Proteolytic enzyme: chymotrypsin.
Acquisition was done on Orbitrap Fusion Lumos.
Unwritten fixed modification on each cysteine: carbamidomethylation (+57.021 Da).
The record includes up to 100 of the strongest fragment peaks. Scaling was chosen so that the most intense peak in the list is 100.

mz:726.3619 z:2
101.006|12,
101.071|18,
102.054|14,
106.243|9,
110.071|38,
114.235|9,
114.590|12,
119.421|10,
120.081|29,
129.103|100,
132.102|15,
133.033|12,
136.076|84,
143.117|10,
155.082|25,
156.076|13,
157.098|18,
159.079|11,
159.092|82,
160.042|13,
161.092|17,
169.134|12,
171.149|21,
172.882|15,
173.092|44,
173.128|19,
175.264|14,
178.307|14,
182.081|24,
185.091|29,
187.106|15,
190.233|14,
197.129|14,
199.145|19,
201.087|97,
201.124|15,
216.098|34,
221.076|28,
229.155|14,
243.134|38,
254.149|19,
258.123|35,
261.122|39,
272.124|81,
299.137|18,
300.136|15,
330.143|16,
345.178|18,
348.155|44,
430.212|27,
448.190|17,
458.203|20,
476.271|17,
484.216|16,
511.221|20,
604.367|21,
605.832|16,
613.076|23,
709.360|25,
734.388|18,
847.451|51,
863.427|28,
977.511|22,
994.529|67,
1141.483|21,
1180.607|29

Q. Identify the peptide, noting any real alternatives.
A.
#1 AEAWFNEKSKEL 0.99

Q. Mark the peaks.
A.
- E immonium, 102.054
- F immonium, 120.081
- y1, 132.102
- W immonium, 159.092
- a2, 173.092
- b2, 201.087
- y2-H2O, 243.134
- b3, 272.124
- internal-EKS, 345.178
- a4, 430.212
- b4, 458.203
- y4, 476.271
- y5, 604.367
- y7, 847.451
- y8, 994.529
- y9, 1180.607